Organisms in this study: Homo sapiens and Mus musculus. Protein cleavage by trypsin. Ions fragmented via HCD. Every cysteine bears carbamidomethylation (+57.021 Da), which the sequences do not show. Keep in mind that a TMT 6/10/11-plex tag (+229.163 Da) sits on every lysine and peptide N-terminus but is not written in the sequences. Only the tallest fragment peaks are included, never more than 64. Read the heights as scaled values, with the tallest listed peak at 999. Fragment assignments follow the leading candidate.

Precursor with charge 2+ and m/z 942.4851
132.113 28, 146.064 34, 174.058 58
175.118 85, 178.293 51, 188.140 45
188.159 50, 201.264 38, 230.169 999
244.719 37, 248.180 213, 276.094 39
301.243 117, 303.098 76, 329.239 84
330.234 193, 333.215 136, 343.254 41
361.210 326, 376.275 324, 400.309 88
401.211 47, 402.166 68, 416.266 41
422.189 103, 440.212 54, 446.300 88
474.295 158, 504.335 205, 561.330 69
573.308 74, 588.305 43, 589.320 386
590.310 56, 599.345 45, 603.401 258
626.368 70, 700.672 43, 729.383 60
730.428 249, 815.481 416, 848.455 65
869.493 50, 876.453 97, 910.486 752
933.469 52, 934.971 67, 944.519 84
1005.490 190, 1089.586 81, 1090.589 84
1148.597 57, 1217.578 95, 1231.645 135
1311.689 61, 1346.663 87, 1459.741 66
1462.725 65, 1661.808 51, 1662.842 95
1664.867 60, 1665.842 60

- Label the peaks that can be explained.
  whole tag at 230.169; p-CH4SO^2 at 910.486; y5 at 815.481; b3 at 589.320; b1 at 361.210; y1 at 376.275; y3 at 603.401; y2 at 504.335; b7-CH4SO at 1005.490; b2 at 474.295; a1 at 333.215; y9-CH4SO at 1231.645; a2 at 446.300; y6 at 944.519; a3 at 561.330; b5-CH4SO at 729.383; internal PDVQ at 440.212; p-H2O^2 at 933.469

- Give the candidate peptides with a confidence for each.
  MIDM(ox)GFEPDVQK
Estimated probability: 0.99

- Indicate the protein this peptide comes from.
  Probable ATP-dependent RNA helicase DDX23 (DDX23, Q9BUQ8, Homo sapiens), residues 554 to 565 (not unique: other genes encoding it, 1).

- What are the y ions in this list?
  y1, y2, y3, y5 and y6.